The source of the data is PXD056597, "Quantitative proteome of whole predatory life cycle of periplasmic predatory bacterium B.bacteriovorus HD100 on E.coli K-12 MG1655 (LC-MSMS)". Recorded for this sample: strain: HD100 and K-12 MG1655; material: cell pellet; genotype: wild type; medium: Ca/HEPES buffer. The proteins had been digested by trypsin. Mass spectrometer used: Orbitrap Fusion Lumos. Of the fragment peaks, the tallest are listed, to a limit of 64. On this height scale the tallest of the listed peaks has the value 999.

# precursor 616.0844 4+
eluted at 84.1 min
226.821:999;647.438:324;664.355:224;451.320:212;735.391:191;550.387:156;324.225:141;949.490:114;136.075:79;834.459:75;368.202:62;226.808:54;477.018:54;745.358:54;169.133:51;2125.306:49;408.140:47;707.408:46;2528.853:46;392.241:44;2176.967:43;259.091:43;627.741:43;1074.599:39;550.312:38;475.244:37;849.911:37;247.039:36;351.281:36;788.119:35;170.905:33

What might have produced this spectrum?
[TMTpro]-SGTNAVDYEELMSLPVK[TMTpro], firm, 99%

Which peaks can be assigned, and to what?
y3+	647.438
b4+	664.355
y1+	451.320
b5+	735.391
y2+	550.387
y3++	324.225
b7+	949.490
immonium Y	136.075
b6+	834.459
int DYE	408.140
b1+	392.241
int EE	259.091
b3+	550.312

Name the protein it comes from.
EcxA zinc-binding domain-containing protein (Bd3137, Q6MIL8), residues 476 to 492.